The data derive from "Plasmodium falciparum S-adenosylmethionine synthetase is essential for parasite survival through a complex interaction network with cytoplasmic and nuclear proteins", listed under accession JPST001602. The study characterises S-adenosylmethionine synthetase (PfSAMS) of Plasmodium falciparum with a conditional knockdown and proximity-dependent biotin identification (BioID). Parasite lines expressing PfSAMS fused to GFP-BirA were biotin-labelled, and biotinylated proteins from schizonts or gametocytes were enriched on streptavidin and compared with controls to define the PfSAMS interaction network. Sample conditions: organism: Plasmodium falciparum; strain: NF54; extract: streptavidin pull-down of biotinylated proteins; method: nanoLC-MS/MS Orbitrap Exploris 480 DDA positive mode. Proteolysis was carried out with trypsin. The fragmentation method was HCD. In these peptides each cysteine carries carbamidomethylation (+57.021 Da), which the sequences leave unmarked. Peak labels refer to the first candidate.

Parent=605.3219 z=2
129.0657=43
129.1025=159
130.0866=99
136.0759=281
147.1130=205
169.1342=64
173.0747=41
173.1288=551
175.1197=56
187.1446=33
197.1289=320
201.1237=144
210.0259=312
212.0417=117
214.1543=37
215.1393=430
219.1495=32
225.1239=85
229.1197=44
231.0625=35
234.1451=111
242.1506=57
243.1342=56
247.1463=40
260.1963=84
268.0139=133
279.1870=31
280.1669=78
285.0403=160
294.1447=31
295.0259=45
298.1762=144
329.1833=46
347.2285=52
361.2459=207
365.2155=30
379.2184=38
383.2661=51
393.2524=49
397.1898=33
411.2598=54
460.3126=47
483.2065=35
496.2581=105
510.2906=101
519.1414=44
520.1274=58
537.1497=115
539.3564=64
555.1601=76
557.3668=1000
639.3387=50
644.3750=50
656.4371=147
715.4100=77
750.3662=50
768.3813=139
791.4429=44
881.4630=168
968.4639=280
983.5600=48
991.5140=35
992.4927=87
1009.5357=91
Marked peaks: a2 at 173.1288; imm Y at 136.0759; y1 at 147.1130; y7 at 881.4630; y1-H2O at 129.1025; b2 at 201.1237; y6 at 768.3813; y2 at 234.1451; y8-H2O^2 at 496.2581; y4 at 510.2906; y1-NH3 at 130.0866; y8 at 1009.5357; y8-NH3 at 992.4927; y3 at 347.2285; y5 at 639.3387; y6-H2O at 750.3662; b3 at 329.1833; y8-H2O at 991.5140
ID: SLQLEEYLSK (prob. 0.99)
Modifications: none | Formula: C54H88N12O19 | Monoisotopic mass: 1208.6289 Da | Precursor mass error: +0.3 ppm | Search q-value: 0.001 | Precursor neutral mass: 1208.629 Da | Cleavage: one end was not made by the enzyme | Residues the ladder does not order: S1-L2